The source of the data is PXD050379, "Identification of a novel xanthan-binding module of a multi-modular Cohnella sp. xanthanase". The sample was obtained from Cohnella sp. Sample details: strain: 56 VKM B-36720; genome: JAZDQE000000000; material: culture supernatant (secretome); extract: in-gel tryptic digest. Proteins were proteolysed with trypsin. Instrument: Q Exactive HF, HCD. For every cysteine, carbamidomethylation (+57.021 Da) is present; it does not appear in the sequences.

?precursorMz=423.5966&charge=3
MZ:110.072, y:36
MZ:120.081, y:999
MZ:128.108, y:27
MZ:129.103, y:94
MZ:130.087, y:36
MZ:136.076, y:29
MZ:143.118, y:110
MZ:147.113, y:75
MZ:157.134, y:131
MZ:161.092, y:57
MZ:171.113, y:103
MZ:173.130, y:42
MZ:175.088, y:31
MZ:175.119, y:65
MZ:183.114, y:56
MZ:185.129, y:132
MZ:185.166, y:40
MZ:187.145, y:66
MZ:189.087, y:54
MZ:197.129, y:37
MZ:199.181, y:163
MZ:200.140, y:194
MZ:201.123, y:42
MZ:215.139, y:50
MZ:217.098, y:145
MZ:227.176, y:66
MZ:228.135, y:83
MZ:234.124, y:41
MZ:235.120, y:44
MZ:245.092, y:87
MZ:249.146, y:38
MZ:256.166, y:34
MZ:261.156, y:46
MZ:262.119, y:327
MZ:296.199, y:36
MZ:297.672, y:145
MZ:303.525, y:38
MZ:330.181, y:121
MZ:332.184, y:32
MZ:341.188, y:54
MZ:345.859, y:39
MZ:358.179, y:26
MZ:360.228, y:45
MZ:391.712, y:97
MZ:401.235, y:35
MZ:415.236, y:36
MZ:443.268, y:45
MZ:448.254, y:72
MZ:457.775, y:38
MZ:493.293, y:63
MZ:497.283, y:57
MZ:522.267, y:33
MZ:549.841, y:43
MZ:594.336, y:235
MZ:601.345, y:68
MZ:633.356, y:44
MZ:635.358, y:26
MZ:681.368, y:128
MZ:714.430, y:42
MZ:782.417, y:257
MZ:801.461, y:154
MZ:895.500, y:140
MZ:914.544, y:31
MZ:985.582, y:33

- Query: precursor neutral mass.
  1267.768 Da, found by subtracting 1.00728 from the m/z and multiplying the difference by 3.

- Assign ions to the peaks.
  y7 801.461 | a2 143.118 | b2 171.113 | y1-H2O 129.103 | y1 147.113 | y5 601.345 | y9++ 493.293 | y4-NH3 497.283 | y10++ 549.841 | y6 714.430 | y8++ 457.775 | y4-NH3++ 249.146 | y1-NH3 130.087 | y7++ 401.235 | y9 985.582 | y8 914.544

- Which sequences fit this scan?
  VAIAISLSNRPK
Probability: 99%
Not ruled out: none close